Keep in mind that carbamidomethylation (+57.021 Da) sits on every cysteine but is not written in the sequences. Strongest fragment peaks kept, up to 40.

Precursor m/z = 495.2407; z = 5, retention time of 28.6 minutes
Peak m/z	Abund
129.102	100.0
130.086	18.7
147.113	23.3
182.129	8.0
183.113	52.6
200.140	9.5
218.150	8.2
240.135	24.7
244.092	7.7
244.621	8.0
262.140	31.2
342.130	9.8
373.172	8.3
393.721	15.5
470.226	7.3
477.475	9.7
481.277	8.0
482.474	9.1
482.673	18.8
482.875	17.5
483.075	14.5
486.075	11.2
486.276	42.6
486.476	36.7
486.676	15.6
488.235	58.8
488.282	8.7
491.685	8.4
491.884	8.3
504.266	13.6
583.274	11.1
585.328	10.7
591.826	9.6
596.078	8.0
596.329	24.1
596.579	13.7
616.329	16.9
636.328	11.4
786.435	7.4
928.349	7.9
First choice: QVEKN[Deamidated]DDDQKIEQDGIKPEDK (prob. 70%) or Q[Deamidated]VEKNDDDQKIEQDGIKPEDK (prob. 10%) or QVEKNDDDQ[Deamidated]KIEQDGIKPEDK (prob. 5%)
Too few site-determining ions to place the modification firmly.
Annotation under the best match:
| m/z | ion |
|---|---|
| 129.10 | y(1)-18 |
| 488.24 | y(4) |
| 262.14 | y(2) |
| 147.11 | y(1) |
| 130.09 | y(1)-17 |
| 616.33 | y(5) |
| 393.72 | y(7)(2+) |
| 636.33 | y(11)(2+) |
| 583.27 | b(5)-17 |
| 342.13 | internal PED |
| 200.14 | a(2) |
| 373.17 | y(3)-18 |
| 244.62 | y(4)(2+) |
| 928.35 | b(8)-17 |
| 786.44 | y(7) |
| 470.23 | y(4)-18 |

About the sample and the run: Organism of origin: Homo sapiens. Experimental condition: clinical group: histologically normal; time: adult; material: frontal cortex; extract: basic reversed-phase peptide fractionation; method: basic reversed-phase fractionation, LTQ Orbitrap Elite; fraction: 08. Proteins were cut into peptides with trypsin. Dissociation method: HCD.